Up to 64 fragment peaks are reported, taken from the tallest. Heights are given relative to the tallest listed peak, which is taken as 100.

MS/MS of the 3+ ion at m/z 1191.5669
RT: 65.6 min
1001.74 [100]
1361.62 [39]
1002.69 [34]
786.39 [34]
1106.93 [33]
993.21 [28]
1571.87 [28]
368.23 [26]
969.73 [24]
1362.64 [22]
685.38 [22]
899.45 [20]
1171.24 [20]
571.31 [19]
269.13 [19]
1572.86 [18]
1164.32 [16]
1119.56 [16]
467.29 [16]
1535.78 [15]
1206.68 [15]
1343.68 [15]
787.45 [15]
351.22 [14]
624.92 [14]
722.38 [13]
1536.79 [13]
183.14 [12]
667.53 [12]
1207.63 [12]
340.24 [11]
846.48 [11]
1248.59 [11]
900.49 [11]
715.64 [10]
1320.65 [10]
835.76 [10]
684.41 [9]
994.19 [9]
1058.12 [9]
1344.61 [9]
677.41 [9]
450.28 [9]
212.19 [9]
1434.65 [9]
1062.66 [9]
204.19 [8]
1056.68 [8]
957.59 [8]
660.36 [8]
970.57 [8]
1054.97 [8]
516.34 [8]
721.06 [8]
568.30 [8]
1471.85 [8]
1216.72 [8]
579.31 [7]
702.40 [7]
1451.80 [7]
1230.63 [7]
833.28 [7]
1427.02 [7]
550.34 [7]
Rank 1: SGENQSVDKSDTIPIPNGVVTNNSGYITNGYM[Oxidation]GK, very strong, 99%
Modified residues: oxidation on M32 | Calculated monoisotopic mass: 3571.6737 Da | Precursor mass error: +1.5 ppm | Bond coverage: 17 of 33 | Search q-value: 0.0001 | Protein: FMR1-interacting protein NUFIP2 (NUFIP2, Q7Z417) | Organism: Homo sapiens | Measured neutral mass: 3571.679 Da | Order taken from the database: S1-Q5, S6-V7, D8-T12, P16-V20, G25-Y26, G30-Y31, G33-K34
Interpreted peaks:
m/z 204.19: y2
m/z 351.22: y3
m/z 450.28: y8(2+)
m/z 516.34: b5
m/z 571.31: y5
m/z 624.92: b12(2+)
m/z 684.41: b7-H2O
m/z 685.38: y6
m/z 702.40: b7
m/z 786.39: y7
m/z 787.45: y7+i
m/z 899.45: y8
m/z 900.49: y8+i
m/z 1001.74: y19(2+)
m/z 1058.12: y20(2+)
m/z 1062.66: y9 or y30(3+)
m/z 1106.93: y21(2+)
m/z 1119.56: y10
m/z 1206.68: y11
m/z 1207.63: y11+i
m/z 1230.63: b12-H2O
m/z 1248.59: b12
m/z 1320.65: y12
m/z 1343.68: b13-H2O
m/z 1361.62: b13
m/z 1362.64: b13+i
m/z 1434.65: y13
m/z 1535.78: y14
m/z 1536.79: y14+i
m/z 1571.87: b15
m/z 1572.86: b15+i

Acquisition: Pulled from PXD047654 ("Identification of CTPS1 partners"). Sampled organism(s): Homo sapiens. Conditions of this sample: strain: HEK293T; material: cells; extract: GFP-Trap immunoprecipitate, on-bead tryptic digest. The peptides result from digestion with trypsin. These are HCD spectra acquired on Orbitrap Fusion. Fragments were measured at unit resolution, so match them within 0.5 m/z.